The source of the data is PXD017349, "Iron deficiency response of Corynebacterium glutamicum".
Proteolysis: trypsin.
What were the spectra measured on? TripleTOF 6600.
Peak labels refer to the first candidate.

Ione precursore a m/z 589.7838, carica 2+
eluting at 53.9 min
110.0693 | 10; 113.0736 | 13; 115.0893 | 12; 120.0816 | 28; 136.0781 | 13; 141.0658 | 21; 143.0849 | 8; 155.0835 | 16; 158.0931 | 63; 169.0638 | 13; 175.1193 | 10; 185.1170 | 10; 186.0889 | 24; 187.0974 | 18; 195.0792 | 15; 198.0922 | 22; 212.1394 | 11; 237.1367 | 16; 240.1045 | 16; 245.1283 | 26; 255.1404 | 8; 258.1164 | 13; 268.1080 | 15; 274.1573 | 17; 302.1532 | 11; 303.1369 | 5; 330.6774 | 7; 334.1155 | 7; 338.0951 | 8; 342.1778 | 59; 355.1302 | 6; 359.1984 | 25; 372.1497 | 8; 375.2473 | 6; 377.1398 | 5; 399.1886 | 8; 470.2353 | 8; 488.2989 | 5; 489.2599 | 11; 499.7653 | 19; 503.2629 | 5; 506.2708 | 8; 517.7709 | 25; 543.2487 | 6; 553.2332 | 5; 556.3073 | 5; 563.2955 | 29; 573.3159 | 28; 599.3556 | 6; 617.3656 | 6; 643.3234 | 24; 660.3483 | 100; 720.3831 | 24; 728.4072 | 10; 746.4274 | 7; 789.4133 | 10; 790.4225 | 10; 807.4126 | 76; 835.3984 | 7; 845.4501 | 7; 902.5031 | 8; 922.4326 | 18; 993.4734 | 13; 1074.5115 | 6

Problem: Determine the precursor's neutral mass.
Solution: Subtract 1.00728 from the m/z and multiply the result by 2: 1177.553 Da.

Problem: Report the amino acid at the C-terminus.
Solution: S (serine).

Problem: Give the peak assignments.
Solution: 660.3483 y6; 807.4126 y7; 158.0931 a2; 342.1778 y3-NH3; 563.2955 y5; 120.0816 Imm-F; 245.1283 y2-NH3; 359.1984 y3; 186.0889 b2; 643.3234 y6-NH3; 922.4326 y8; 169.0638 b2-NH3; 993.4734 y9; 789.4133 y7-H2O; 790.4225 y7-H2O+i; 372.1497 b4; 506.2708 y4; 330.6774 y6(2+); 355.1302 b4-NH3

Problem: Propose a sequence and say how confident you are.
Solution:
1. NAADFPGFPRS 99%

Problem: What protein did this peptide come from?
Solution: Orotidine 5'-phosphate decarboxylase (pyrF, Q8NQ40), residues 268 to 278.

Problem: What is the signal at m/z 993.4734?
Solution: The peak at m/z 993.4734 is y9: the last 9 residues (ADFPGFPRS), charge 1+.

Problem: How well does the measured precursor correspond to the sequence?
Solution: The mass error is +1.2 ppm, as the calculated m/z is 589.7831.